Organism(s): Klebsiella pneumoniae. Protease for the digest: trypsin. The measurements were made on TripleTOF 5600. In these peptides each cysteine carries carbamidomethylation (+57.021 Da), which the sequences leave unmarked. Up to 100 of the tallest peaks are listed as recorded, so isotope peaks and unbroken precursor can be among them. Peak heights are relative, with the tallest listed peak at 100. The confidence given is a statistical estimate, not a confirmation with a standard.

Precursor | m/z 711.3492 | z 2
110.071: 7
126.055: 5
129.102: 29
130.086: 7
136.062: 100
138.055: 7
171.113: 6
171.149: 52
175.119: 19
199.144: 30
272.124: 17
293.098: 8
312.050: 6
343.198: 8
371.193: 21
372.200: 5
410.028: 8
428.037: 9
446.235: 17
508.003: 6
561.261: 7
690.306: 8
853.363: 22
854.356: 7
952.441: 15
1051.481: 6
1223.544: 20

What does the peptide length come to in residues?
Number of residues: 13.

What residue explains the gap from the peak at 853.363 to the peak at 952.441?
The difference is 99.078, which corresponds to valine (V), residue mass 99.068.

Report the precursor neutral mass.
With 1.00728 as the proton mass, (m/z − 1.00728) × 2 = 1420.684 Da.

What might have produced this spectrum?
VVGDVVYEDAAER
Probability correct: 99%

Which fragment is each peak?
{"175.119": "y1", "446.235": "y4", "561.261": "y5", "690.306": "y6", "853.363": "y7", "952.441": "y8", "1223.544": "y11", "199.144": "b2", "371.193": "b4", "171.149": "a2", "343.198": "a4", "272.124": "int. VGD", "372.200": "b4 iso1"}

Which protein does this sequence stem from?
Bifunctional protein FolD (folD, A6T5R4), residues 240 to 252.

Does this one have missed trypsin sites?
No, none.

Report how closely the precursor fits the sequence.
Error +0.3 ppm vs. calculated m/z 711.3490.